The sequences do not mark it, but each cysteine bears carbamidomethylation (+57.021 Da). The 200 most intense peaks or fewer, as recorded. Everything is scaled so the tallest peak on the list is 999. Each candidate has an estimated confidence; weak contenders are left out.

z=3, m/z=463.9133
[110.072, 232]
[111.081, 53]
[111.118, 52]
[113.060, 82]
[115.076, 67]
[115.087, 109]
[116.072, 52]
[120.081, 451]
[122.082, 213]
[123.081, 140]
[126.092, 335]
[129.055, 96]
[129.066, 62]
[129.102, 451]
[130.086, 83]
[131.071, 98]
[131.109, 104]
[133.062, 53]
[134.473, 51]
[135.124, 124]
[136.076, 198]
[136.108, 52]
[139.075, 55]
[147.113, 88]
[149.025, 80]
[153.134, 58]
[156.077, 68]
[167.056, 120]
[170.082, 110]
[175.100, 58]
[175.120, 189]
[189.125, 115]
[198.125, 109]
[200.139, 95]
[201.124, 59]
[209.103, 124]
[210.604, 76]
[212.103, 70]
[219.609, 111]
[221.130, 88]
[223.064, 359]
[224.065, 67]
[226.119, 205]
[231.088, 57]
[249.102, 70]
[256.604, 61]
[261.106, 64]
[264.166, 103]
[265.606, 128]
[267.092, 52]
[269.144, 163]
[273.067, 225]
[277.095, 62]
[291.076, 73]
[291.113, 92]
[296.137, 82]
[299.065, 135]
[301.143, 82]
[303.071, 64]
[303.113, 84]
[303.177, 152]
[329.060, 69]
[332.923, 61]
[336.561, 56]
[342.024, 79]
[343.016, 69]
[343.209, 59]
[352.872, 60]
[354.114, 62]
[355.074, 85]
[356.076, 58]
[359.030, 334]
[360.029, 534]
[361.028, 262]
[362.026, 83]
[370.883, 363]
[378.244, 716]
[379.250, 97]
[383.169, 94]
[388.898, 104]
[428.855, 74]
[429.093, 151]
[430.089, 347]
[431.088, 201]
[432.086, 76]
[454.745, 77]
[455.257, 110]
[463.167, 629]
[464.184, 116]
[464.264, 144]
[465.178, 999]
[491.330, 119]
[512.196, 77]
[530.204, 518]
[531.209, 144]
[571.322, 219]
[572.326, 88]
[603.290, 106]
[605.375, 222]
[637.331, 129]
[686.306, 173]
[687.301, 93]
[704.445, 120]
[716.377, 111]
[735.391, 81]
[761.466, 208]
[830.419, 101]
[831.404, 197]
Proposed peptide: AHSSM[Oxidation]VGVNLPQK[Label:13C(6)], confident
Modifications: oxidation on M5 and a heavy SILAC label on K13
Formula: C52[13C]6H98N18O19S
Monoisotopic mass: 1388.7178 Da
Explained intensity: 20%
Bond coverage: 10 of 12
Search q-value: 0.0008
Species: Mus musculus
Observed mass: 1388.718 Da
Order taken from the database: A1-H2, P11-Q12
Explained peaks: 153.134 = y1, 378.244 = y3, 491.330 = y4, 605.375 = y5, 704.445 = y6, 761.466 = y7, 209.103 = b2, 296.137 = b3, 383.169 = b4, 530.204 = b5, 265.606 = b5²⁺, 135.124 = y1-H2O, 136.108 = y1-NH3, 264.166 = y2-NH3, 512.196 = b5-H2O, 256.604 = b5-H2O²⁺, 110.072 = imm. H, 379.250 = y3 isotope, 531.209 = b5 isotope

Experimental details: The specimen is from Mus musculus. The sample: material: liver; genotype: Acsf3 knockdown (sh-Acsf3); time: 21 hour; extract: anti-malonyl-lysine antibody enrichment; spike-in: heavy SILAC liver reference mix. Digestion of the proteins employed trypsin. Spectra were recorded on Orbitrap Exploris 480 using HCD fragmentation.